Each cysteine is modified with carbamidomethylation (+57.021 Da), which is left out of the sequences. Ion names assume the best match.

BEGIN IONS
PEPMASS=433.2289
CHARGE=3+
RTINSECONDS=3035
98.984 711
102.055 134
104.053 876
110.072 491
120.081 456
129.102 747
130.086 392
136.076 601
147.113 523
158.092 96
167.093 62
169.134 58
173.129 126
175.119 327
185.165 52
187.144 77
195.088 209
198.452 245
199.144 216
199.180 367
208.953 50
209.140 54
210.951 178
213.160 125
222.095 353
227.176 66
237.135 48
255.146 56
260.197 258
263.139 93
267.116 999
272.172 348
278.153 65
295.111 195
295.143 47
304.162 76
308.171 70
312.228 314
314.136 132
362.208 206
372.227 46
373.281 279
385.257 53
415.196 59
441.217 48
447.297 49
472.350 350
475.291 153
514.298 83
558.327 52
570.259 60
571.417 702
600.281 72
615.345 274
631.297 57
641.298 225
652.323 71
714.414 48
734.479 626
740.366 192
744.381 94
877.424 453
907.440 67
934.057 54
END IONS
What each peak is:
147.113 → y1
278.153 → y2
441.217 → y3
570.259 → y4
641.298 → y5
740.366 → y6
877.424 → y7
227.176 → b2
129.102 → y1-H2O
130.086 → y1-NH3
199.180 → a2
308.171 → internal LGH
102.055 → Imm-E
104.053 → Imm-M
110.072 → Imm-H
136.076 → Imm-Y
Candidate: ILGHHVAEYMK
Chance of being right: 99%
Mods: none; Precursor error: -0.0 ppm; Explained intensity: 36%; Backbone bonds with an ion: 8 of 10; Order taken from the database: G3-H4
Looks chimeric with: MYVVLLK [z=2] - y2 260.197, b2 295.111, y3 373.281, y4 472.350, y5 571.417, y6 734.479

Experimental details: The sample originates from Schistosoma mansoni. The study maps the proteins of the esophagus and gut of adult Schistosoma mansoni to find vaccine candidates targeted by protective immunity. Dissected esophageal fragments and male heads were compared by shotgun proteomics with the posterior third of the male body, used as a reference proteome for relative quantification. Sample details: material: esophageal fragment; time: adult, 45 days after mouse infection. Cleavage enzyme: trypsin.